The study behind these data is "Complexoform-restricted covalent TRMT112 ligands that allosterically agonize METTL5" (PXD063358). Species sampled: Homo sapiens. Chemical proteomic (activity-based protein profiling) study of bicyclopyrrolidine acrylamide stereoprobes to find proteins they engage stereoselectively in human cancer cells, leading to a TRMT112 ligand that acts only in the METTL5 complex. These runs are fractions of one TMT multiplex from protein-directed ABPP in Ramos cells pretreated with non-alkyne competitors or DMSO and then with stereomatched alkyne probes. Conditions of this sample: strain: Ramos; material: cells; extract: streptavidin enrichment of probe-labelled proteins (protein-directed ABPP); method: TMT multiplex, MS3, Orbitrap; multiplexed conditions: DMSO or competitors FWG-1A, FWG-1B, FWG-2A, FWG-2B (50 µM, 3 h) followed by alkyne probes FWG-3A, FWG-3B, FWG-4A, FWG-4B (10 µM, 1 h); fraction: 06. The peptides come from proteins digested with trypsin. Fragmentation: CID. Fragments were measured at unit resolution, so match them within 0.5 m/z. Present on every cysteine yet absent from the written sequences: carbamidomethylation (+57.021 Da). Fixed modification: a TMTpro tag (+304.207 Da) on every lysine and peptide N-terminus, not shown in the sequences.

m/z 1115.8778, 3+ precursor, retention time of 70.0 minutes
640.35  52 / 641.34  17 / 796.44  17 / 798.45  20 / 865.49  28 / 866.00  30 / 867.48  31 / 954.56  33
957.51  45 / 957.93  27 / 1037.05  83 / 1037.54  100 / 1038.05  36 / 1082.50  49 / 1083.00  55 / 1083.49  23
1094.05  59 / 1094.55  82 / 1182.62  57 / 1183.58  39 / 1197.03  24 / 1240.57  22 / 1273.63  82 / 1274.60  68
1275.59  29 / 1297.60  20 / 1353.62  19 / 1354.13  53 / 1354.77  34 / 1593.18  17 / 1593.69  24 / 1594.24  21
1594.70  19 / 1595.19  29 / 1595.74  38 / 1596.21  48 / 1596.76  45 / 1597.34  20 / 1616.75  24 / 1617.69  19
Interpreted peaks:
- 796.44: y4
- 867.48: y5 +A
- 1182.62: y7 +WE
- 1297.60: y8 +D
- 865.49: y9^2 +K
- 1037.05: y13^2
- 1094.55: y14^2 +D
- 1197.03: y16^2 +GF
- 1354.13: y20^2
- 640.35: b3 +GYD
- 798.45: b5 +SA
- 954.56: b7 +GV
- 1273.63: b10 +GFD
- 1616.75: b14
- 1083.00: b16^2 +KD
- 1240.57: b18^2 +WE
- 641.34: b3 iso1
- 1183.58: y7 iso1
- 1617.69: b14 iso1
Assignment: GYDSAGVGFDGGNDKDWEANACK
Probability correct: 90%
Not ruled out: n/a
Chemical formula: C126[13C]21H220N32[15N]6O48S; Mass error: -2.2 ppm; Backbone bonds with an ion: 10 of 22; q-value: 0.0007; Organism: Homo sapiens; Neutral mass: 3344.612 Da; Order not shown by the fragments: G1-D3, S4-A5, G6-V7, G8-F9, G11-D14, W17-E18, N20-K23